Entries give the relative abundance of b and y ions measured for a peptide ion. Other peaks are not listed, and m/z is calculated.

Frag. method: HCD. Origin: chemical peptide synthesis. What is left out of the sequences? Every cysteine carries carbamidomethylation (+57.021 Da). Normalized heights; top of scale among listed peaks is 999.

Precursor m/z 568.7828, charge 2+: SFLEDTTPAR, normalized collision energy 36
[235.108:999] "b2"
[343.209:280] "y3"
[175.119:250] "y1"
[789.374:250] "y7"
[660.331:150] "y6"
[902.458:110] "y8"
[545.304:100] "y5"
[348.192:80] "b3"
[444.257:80] "y4"

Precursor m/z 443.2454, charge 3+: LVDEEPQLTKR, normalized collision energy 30
[742.457:999] "y6"
[371.732:819] "y6(2+)"
[558.288:689] "y9(2+)"
[607.822:210] "y10(2+)"
[517.346:200] "y4"
[213.160:190] "b2"
[404.262:160] "y3"
[500.775:130] "y8(2+)"
[871.500:130] "y7"
[175.119:120] "y1"
[645.404:110] "y5"
[436.253:70] "y7(2+)"
[303.214:50] "y2"
[328.187:30] "b3"
[1000.542:30] "y8"
[1115.569:30] "y9"
[323.206:20] "y5(2+)"
[586.272:10] "b5"

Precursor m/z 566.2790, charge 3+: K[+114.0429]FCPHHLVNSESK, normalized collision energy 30
[654.312:999] "y11(2+)"
[727.846:889] "y12(2+)"
[457.241:799] "y8(2+)"
[234.145:779] "y2"
[574.296:719] "y10(2+)"
[525.770:659] "y9(2+)"
[776.415:549] "y7"
[663.331:509] "y6"
[913.474:300] "y8"
[732.346:270] "b11(2+)"
[784.356:270] "b5"
[550.244:240] "b3"
[564.262:240] "y5"
[147.113:230] "y1"
[461.211:210] "b6(2+)"
[567.287:180] "b8(2+)"
[517.753:130] "b7(2+)"
[1147.585:130] "y10"
[775.862:110] "b12(2+)"
[390.214:100] "b2"
[624.309:100] "b9(2+)"
[450.219:80] "y4"
[667.825:80] "b10(2+)"

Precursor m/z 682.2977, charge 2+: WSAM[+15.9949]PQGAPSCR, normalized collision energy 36
[872.404:999] "y8"
[647.293:270] "y6"
[519.234:250] "y4"
[436.706:120] "y8(2+)"
[345.156:90] "b3"
[775.352:80] "y7"
[590.271:60] "y5"
[175.119:50] "y1"
[274.119:50] "b2"
[492.191:50] "b4"
[1019.440:30] "y9"
[510.223:20] "y9(2+)"
[1090.477:20] "y10"
[1177.509:20] "y11"
[335.150:10] "y2"
[422.182:10] "y3"

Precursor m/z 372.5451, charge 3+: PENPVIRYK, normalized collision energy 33
[579.361:999] "y4"
[341.146:719] "b3"
[775.482:380] "y6"
[678.430:340] "y5"
[227.103:280] "b2"
[147.113:270] "y1"
[388.245:250] "y6(2+)"
[438.198:180] "b4"
[466.277:170] "y3"
[310.176:80] "y2"
[537.267:30] "b5"
[290.184:20] "y4(2+)"
[339.719:20] "y5(2+)"
[445.266:20] "y7(2+)"

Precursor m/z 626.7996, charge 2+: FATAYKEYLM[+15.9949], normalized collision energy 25
[166.053:999] "y1"
[1034.486:480] "y8"
[862.401:470] "y6"
[219.113:450] "b2"
[1087.546:260] "b9"
[933.439:250] "y7"
[279.137:180] "y2"
[320.160:170] "b3"
[699.338:170] "y5"
[517.747:150] "y8(2+)"
[974.462:100] "b8"
[1105.523:80] "y9"
[391.198:50] "b4"
[442.201:40] "y3"
[554.261:30] "b5"
[811.398:30] "b7"
[431.704:20] "y6(2+)"
[467.223:20] "y7(2+)"
[553.265:20] "y9(2+)"
[571.243:20] "y4"

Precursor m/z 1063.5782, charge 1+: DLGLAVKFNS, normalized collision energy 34
[470.261:999] "b5"
[495.256:739] "y4"
[286.140:689] "b3"
[399.224:559] "b4"
[844.493:270] "b8"
[569.329:260] "b6"
[594.325:190] "y5"
[229.118:130] "b2"
[665.362:90] "y6"
[958.536:90] "b9"
[367.161:60] "y3"
[835.467:40] "y8"
[220.093:30] "y2"
[697.424:20] "b7"
[948.551:20] "y9"
[778.446:10] "y7"

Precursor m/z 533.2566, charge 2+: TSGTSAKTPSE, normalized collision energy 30
[189.087:999] "b2"
[877.426:959] "y9"
[719.357:889] "y7"
[332.145:759] "y3"
[148.060:460] "y1"
[632.325:460] "y6"
[561.288:350] "y5"
[734.368:340] "b8"
[820.405:280] "y8"
[433.193:270] "y4"
[633.320:250] "b7"
[347.156:240] "b4"
[235.092:170] "y2"
[246.108:170] "b3"
[964.458:170] "y10"
[918.453:130] "b10"
[434.188:80] "b5"
[482.733:70] "y10(2+)"
[360.182:60] "y7(2+)"
[410.706:50] "y8(2+)"

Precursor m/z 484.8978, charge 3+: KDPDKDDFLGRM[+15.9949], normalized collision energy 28
[605.282:999] "y10(2+)"
[379.176:466] "y3"
[492.260:355] "y4"
[662.796:300] "y11(2+)"
[244.129:278] "b2"
[407.682:266] "b7(2+)"
[639.328:155] "y5"
[456.209:122] "b4"
[499.242:122] "y8(2+)"
[481.217:111] "b8(2+)"
[350.169:100] "b6(2+)"
[341.182:67] "b3"
[754.355:67] "y6"
[556.756:55] "y9(2+)"
[869.382:55] "y7"
[166.053:44] "y1"
[246.634:44] "y4(2+)"
[537.759:44] "b9(2+)"
[320.168:33] "y5(2+)"
[584.304:33] "b5"
[814.358:22] "b7"
[322.154:11] "y2"
[961.426:11] "b8"

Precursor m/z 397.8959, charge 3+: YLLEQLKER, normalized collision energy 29
[458.267:999] "y7(2+)"
[802.442:859] "y6"
[673.399:539] "y5"
[432.257:380] "y3"
[545.341:360] "y4"
[401.725:330] "y6(2+)"
[175.119:320] "y1"
[277.155:320] "b2"
[304.162:200] "y2"
[915.526:110] "y7"
[337.203:80] "y5(2+)"

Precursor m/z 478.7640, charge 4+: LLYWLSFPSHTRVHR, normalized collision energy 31
[495.273:999] "y8(2+)"
[668.865:869] "y11(2+)"
[612.323:819] "y10(2+)"
[227.175:270] "b2"
[568.807:240] "y9(2+)"
[761.905:220] "y12(2+)"
[175.119:200] "y1"
[330.518:130] "y8(3+)"
[446.747:90] "y7(2+)"
[576.318:60] "b4"
[390.239:30] "b3"
[403.231:30] "y6(2+)"
[334.701:20] "y5(2+)"
[689.402:20] "b5"

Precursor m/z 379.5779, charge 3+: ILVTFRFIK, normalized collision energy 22
[455.779:999] "y7(2+)"
[512.321:689] "y8(2+)"
[811.482:130] "y6"
[406.245:120] "y6(2+)"
[227.175:100] "b2"
[147.113:50] "y1"
[710.435:50] "y5"
[877.529:30] "b7"